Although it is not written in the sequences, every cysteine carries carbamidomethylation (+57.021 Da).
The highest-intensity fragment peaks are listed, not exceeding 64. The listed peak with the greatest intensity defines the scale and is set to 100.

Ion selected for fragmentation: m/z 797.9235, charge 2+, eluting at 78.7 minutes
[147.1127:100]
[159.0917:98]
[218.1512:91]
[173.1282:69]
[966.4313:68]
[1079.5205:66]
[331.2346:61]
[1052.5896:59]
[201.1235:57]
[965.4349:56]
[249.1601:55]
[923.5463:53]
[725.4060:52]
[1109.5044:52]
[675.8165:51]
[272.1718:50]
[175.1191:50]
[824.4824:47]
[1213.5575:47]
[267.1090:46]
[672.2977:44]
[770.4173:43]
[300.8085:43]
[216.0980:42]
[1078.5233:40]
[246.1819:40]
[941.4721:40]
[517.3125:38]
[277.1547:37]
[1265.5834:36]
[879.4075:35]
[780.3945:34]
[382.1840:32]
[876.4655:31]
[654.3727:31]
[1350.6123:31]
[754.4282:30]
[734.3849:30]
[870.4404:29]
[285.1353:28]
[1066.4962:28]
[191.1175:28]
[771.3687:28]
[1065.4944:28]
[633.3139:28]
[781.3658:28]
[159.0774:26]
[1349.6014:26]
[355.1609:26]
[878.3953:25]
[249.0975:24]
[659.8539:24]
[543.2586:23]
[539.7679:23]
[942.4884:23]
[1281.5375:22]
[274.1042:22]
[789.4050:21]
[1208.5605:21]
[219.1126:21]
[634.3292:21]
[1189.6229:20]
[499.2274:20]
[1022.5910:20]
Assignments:
147.11 → y1
218.15 → y2
331.23 → y3
517.31 → y4
654.37 → y5
725.41 → y6
824.48 → y7
923.55 → y8
1052.59 → y9
659.85 → y11 2+
277.15 → b2
543.26 → b4
672.30 → b5
771.37 → b6
870.44 → b7
941.47 → b8
1078.52 → b9
539.77 → b9 2+
201.12 → y2-NH3
249.16 → a2
789.41 → p-NH3 2+
249.10 → internal-EH-H2O
267.11 → internal-EH
159.09 → imm W
Ranked matches:
1. LYEHEVVAHWIAK	0.99
Modified residues: none
Chemical formula: C76H111N19O19
Calculated mass: 1593.8304 Da
Precursor error: +1.3 ppm
Bond coverage: 10 of 12
Protein match: Acyl-CoA dehydrogenase family member 11 (Acad11, B3DMA2)
Protein's organism: Rattus norvegicus

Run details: The sample was obtained from Rattus norvegicus. Recorded for this sample: strain: Sprague-Dawley; material: liver; treatment: disulfiram; dose: 100 mg/kg body weight; medium: standard diet; time: 12 weeks. Proteolysis: trypsin. Spectra from Q Exactive, fragmentation method HCD.